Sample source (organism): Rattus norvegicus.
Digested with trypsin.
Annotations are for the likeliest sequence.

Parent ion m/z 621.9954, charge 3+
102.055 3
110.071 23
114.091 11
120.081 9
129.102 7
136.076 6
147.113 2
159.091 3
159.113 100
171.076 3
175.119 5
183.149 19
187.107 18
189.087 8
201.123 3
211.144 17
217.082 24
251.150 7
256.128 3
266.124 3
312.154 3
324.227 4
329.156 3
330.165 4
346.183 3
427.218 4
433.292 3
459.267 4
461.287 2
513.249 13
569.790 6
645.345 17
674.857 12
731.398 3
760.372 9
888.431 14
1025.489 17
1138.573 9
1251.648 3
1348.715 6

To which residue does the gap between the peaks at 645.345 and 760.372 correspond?
The spacing of 115.027 matches aspartate (D), whose residue mass is 115.027.

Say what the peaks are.
175.119,y1 +R
346.183,y3 +NG
459.267,y4 +L
645.345,y5 +W
760.372,y6 +D
888.431,y7 +Q
1025.489,y8 +H
513.249,y8^2+
1138.573,y9 +L
569.790,y9^2+
1251.648,y10 +I
1348.715,y11 +P
674.857,y11^2+
731.398,y12^2+ +L
187.107,b2 +SV
329.156,y3-17
256.128,b3-18
159.113,a2
183.149,internal LP-28
189.087,internal SE-28
211.144,internal LP
217.082,internal SE
251.150,internal LH
266.124,internal HQ
312.154,internal SEL-18
324.227,internal LPI
330.165,internal SEL
427.218,internal SELP
461.287,internal PILH
102.055,immonium E
110.071,immonium H
159.091,immonium W

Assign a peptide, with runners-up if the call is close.
1. SVSELPILHQDWLNGR (confidence 99%)

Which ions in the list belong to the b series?
b2.